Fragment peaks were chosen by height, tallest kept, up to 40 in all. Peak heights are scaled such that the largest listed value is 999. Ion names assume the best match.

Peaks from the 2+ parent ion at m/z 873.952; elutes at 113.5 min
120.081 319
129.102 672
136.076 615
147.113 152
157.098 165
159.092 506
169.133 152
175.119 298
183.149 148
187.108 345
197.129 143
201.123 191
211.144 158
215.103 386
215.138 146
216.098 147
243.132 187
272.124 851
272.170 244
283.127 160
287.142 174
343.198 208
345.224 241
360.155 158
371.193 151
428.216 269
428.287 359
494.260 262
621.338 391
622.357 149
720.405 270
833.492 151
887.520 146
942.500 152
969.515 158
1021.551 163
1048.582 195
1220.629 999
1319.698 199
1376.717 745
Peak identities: 175.119 (y1 +R); 345.224 (y3 +GI); 621.338 (y5 +FE); 720.405 (y6 +V); 833.492 (y7 +L); 1048.582 (y9 +NT); 1220.629 (y11 +GD); 1319.698 (y12 +V); 1376.717 (y13 +G); 215.103 (b2 +DV); 272.124 (b3 +G); 371.193 (b4 +V); 428.216 (b5 +G); 187.108 (a2); 343.198 (a4); 129.102 (VG-CO internal); 157.098 (VG internal); 197.129 (TL-H2O internal); 215.138 (TL internal); 216.098 (NT internal); 120.081 (immonium F)
Top candidate: DVGVGVGDNTLVFEGIR (prob. 0.99)
Monoisotopic mass: 1745.8948 Da
Backbone bonds with an ion: 11 of 16
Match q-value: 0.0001

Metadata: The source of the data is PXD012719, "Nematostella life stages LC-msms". The sample was obtained from Nematostella vectensis. Digestion enzyme: trypsin. Tandem mass spectra were obtained on Q Exactive by means of HCD fragmentation.